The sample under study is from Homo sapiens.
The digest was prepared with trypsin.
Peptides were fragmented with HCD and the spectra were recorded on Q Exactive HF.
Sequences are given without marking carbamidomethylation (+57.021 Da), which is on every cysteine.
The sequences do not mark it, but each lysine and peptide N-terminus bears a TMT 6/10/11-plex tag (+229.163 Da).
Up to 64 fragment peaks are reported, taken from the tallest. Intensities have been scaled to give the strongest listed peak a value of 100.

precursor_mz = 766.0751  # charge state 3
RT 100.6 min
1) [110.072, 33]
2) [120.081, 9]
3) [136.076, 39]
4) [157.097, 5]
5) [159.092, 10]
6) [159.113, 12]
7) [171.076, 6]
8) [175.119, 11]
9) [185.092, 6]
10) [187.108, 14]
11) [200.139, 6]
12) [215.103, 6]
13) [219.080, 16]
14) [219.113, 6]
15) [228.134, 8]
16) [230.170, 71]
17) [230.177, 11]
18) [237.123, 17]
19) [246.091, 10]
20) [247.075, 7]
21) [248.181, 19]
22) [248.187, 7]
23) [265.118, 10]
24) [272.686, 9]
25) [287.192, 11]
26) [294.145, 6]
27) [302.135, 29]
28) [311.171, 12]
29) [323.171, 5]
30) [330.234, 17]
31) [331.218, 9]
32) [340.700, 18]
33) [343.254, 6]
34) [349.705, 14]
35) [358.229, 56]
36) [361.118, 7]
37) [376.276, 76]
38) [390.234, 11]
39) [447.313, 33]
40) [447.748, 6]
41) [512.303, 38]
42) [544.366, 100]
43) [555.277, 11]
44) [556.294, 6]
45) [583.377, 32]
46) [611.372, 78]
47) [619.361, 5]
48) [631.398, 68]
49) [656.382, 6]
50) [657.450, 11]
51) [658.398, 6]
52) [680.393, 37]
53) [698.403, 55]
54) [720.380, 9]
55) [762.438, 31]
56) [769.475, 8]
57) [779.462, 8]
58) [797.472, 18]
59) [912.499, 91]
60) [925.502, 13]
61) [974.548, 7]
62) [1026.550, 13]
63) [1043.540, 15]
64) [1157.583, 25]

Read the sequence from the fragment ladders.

At charge 3+, a precursor m/z of 766.0751 gives a neutral mass of 2295.203 Da.

y ladder as read from the C-terminus, with water plus a proton (19.018) as the base:
y1 376.276: +357.258 = K(+229.16)
y2 447.313: +71.037 = A
y3 544.366: +97.053 = P
y4 631.398: +87.032 = S
y5 762.438: +131.040 = M
y6 925.502: +163.064 = Y
y7 1026.550: +101.048 = T
MH+ exceeds the last y ion by 1269.66, corresponding to residues left unassigned

We read the b series from the N-terminus, starting from a proton (1.007):
b1 287.192: +286.185 = G with the terminal +229.16
b2 358.229: +71.037 = A
b4 512.303: +154.074 = possibly G + P (order not shown)
b5 611.372: +99.069 = V
b6 698.403: +87.031 = S
b7 797.472: +99.069 = V
b8 912.499: +115.027 = D
b9 1043.540: +131.041 = M
b10 1157.583: +114.043 = N

From b 1157.583, y 1026.550 and the neutral mass: 113.09 = L/I

Sequence with mass gaps: GA(154.074 Da)VSVDMNLTYMSPAK. Read L as L or I.

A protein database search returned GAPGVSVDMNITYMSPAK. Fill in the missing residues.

The gap of 154.074 is PG, calculated 154.074.
Whole peptide: calculated 2295.201 Da, measured 2295.203.

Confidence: 0.99
Ion assignments: y1 at 376.276; y2 at 447.313; y3 at 544.366; y3++ at 272.686; y4 at 631.398; y5 at 762.438; y6 at 925.502; y7 at 1026.550; b1 at 287.192; b2 at 358.229; b4 at 512.303; b5 at 611.372; b6 at 698.403; b7 at 797.472; b8 at 912.499; b9 at 1043.540; b10 at 1157.583; b6-H2O at 680.393; b7-H2O at 779.462; a2 at 330.234; a5 at 583.377; a7 at 769.475; internal GV at 157.097; internal VS-CO at 159.113; internal SP at 185.092; internal VS at 187.108; internal NI-CO at 200.139; internal VD at 215.103; internal MS at 219.080; internal NI at 228.134; internal TY-CO at 237.123; internal MN at 246.091; internal DM at 247.075; internal TY at 265.118; internal SVD at 302.135; internal DMN at 361.118; internal PGVSVD at 555.277; imm(Y) at 136.076; whole tag at 230.170